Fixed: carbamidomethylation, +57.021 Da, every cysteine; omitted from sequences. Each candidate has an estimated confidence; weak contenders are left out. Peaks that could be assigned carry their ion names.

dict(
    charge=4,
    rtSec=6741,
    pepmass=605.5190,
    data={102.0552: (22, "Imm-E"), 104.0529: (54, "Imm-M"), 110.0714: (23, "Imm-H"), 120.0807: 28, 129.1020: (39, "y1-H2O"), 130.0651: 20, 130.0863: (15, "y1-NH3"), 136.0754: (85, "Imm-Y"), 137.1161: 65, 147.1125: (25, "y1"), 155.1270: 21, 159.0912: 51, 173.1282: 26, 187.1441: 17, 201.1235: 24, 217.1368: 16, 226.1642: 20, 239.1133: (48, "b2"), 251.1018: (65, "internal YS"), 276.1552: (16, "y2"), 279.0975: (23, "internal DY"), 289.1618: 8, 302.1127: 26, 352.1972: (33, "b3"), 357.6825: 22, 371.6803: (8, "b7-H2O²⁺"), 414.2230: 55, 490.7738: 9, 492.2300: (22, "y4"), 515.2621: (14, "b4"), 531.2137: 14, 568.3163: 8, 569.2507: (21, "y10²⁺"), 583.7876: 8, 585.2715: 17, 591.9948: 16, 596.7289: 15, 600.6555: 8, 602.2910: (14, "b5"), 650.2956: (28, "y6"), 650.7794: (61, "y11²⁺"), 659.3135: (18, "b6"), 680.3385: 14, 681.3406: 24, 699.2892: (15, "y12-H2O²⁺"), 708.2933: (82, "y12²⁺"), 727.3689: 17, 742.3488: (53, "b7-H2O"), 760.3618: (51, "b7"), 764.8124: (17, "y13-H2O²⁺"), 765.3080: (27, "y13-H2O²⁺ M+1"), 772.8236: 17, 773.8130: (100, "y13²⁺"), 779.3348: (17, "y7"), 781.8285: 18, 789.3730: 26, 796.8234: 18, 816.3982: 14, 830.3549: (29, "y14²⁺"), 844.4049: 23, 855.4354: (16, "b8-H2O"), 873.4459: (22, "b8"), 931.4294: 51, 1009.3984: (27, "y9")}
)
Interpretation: THIYSGTLMDYKDDEGTSEEK
Assignment confidence: 0.99
PTMs: none
Calculated mass: 2418.0533 Da
Intensity explained: 60%
Protein match: Tyrosine-protein kinase JAK1 (JAK1, P23458)
Position in protein: 595-615
Protein's organism: Homo sapiens
Precursor neutral mass: 2418.047 Da
Residues the ladder does not order: T1-H2, G16-T17, S18-E19

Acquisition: Source organism: Homo sapiens. Recorded for this sample: material: cells; strain: 143B.TK- and its rho0 derivative (mixed); method: SILAC labelling, Q Exactive; silac mix: rho0 cells versus parental 143B.TK- cells; fraction: pH 4. Digestion of the proteins employed trypsin. Fragment ions were generated by HCD.